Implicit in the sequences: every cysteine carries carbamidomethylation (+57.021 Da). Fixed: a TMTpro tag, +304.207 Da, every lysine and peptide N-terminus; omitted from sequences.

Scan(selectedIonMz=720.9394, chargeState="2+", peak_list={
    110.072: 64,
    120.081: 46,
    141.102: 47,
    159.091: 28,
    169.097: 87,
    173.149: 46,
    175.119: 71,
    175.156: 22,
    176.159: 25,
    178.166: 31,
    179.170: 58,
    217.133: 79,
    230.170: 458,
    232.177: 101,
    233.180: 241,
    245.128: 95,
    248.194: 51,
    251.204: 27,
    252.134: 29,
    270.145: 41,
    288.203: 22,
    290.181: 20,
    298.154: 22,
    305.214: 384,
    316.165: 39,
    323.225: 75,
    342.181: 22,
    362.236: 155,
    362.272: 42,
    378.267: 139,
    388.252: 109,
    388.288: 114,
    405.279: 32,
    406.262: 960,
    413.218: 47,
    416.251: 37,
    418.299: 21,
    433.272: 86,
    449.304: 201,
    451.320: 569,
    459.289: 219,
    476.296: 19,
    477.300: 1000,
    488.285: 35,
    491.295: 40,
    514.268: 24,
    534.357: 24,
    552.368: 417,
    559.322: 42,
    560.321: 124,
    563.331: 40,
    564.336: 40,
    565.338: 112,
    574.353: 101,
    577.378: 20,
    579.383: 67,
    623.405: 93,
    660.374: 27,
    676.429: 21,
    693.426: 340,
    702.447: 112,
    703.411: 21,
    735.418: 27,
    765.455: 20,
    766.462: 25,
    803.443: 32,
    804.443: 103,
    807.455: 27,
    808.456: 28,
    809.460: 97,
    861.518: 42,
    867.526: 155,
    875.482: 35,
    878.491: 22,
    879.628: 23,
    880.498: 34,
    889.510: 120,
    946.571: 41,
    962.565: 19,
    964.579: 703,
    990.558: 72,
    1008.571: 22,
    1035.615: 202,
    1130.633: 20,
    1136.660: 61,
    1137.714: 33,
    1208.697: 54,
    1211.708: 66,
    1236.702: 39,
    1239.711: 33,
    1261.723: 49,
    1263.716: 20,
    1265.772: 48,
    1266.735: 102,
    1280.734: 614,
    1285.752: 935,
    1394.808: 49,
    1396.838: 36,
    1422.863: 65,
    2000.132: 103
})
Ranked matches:
- TAPFPATK - 0.99
Molecular formula: C55[13C]14H111N11[15N]4O17
Error: +0.6 ppm
Backbone bonds with an ion: 6 of 7
From protein: Leucine--tRNA ligase, cytoplasmic (LARS, A0A9F2WH84)
Species: Python bivittatus
Observed mass: 1439.864 Da
Peak identities: 477.300 [b2]; 406.262 [b1]; 964.579 [y6]; 451.320 [y1]; 552.368 [y2]; 305.214 [cleaved tag]; 459.289 [b2-H2O]; 1035.615 [y7]; 449.304 [a2]; 867.526 [y5]; 378.267 [a1]; 889.510 [b6]; 702.447 [y4-H2O]; 574.353 [b3]; 245.128 [int PF]; 623.405 [y3]; 169.097 [int AP]; 217.133 [int PF-CO]; 990.558 [b7]; 141.102 [int AP-CO]; 413.218 [int APFP]; 120.081 [imm. F]; 861.518 [a6]; 946.571 [y6-H2O]; 270.145 [int PAT]; 316.165 [int APF]; 252.134 [int PAT-H2O]; 534.357 [y2-H2O]; 514.268 [int PFPAT]; 342.181 [int PFP]; 703.411 [b4-H2O]; 962.565 [a7]

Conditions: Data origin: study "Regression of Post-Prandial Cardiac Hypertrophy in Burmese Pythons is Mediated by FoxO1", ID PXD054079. Origin (species): Python bivittatus. The sample: material: heart ventricle tissue; mixed: pooled feeding timepoints (TMT multiplex). Enzyme: trypsin. These spectra were measured on Q Exactive HF-X. Fragment m/z values are singly charged equivalents where a charge could be assigned, and as recorded otherwise.